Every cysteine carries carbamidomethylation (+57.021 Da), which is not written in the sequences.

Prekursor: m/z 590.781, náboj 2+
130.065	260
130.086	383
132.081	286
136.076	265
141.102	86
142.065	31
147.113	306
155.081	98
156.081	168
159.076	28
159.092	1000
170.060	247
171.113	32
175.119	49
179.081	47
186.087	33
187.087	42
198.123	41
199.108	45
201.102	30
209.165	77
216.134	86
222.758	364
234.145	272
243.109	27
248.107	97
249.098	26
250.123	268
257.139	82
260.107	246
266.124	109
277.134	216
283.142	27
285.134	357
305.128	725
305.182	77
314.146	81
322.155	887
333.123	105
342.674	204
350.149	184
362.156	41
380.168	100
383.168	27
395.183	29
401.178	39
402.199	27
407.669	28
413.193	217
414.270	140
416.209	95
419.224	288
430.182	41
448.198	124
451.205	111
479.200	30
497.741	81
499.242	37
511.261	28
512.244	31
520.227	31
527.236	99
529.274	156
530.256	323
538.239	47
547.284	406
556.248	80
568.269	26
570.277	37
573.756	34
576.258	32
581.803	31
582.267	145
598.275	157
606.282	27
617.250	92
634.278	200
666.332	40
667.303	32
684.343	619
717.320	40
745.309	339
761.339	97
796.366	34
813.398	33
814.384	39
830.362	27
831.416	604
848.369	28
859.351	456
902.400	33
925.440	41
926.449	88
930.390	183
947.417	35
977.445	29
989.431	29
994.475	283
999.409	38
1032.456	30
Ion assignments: 159.092 is imm(W) | 322.155 is a2 | 684.343 is y6 | 831.416 is y7 | 859.351 is b6-NH3 | 547.284 is y5 | 130.086 is y1-NH3 | 285.134 is int(FH) | 745.309 is b5-NH3 | 530.256 is y5-NH3 | 147.113 is y1 | 419.224 is y4 | 994.475 is y8 | 234.145 is y2 | 136.076 is imm(Y) | 413.193 is int(FHQ) | 342.674 is y6++ | 634.278 is b4 | 350.149 is b2 | 930.390 is b7-NH3 | 529.274 is y5-H2O | 582.267 is precursor-NH3++ | 448.198 is int(YFH) | 451.205 is int(HQNA) | 266.124 is int(HQ) | 380.168 is int(HQN) | 527.236 is int(FHQN) | 416.209 is y7++ | 216.134 is y2-H2O | 257.139 is int(FH-CO) | 314.146 is int(QNA) | 497.741 is y8++ | 305.182 is y3 | 430.182 is b6-NH3++ | 666.332 is y6-H2O | 401.178 is int(QNAS) | 814.384 is y7-NH3 | 947.417 is b7 | 186.087 is int(NA) | 813.398 is y7-H2O | 576.258 is int(YFHQ) | 977.445 is y8-NH3 | 159.076 is int(AS) | 606.282 is a4 | 243.109 is int(QN) | 402.199 is y4-NH3
Best match: WYFHQNASK
Est. probability: 99%
Backbone bonds with an ion: 8 of 8

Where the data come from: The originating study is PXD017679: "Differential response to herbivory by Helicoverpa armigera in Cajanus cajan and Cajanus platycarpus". Organism: Cajanus cajan. Conditions of this sample: material: leaf. Protease used: trypsin. The peptides were measured on Q Exactive HF.